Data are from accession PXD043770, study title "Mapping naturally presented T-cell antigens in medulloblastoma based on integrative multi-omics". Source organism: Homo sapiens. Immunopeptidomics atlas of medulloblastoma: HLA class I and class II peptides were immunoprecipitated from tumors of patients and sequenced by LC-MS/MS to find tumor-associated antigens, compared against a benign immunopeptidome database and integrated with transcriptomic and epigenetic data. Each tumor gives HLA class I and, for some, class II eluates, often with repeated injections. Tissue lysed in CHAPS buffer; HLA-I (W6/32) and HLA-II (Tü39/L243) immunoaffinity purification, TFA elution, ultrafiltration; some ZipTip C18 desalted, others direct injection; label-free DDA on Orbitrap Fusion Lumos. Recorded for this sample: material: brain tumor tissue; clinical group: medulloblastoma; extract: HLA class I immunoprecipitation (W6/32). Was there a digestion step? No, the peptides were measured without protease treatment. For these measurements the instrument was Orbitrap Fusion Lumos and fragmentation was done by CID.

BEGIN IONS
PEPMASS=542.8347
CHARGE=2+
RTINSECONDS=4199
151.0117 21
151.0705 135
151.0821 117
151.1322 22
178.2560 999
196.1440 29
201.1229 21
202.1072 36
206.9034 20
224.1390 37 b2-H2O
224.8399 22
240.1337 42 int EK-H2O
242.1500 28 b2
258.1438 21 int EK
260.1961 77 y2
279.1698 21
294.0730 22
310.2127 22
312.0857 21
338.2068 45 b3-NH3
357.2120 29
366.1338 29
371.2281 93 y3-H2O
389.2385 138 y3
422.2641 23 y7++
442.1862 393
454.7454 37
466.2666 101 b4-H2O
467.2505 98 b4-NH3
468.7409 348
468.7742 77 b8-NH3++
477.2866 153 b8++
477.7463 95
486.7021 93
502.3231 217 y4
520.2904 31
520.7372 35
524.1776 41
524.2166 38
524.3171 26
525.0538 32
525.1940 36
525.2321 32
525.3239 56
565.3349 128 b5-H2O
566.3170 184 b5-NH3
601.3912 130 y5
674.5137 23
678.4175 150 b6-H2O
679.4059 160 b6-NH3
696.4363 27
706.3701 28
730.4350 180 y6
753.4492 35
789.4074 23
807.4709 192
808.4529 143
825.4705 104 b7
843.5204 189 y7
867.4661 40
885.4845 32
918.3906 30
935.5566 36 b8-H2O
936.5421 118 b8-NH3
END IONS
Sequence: QLIEVIEKL
Confidence in the match: high
Modifications: none | From protein: AP-3 complex subunit beta-2 (AP3B2, Q13367) | Organism: Homo sapiens | Measured neutral mass: 1083.655 Da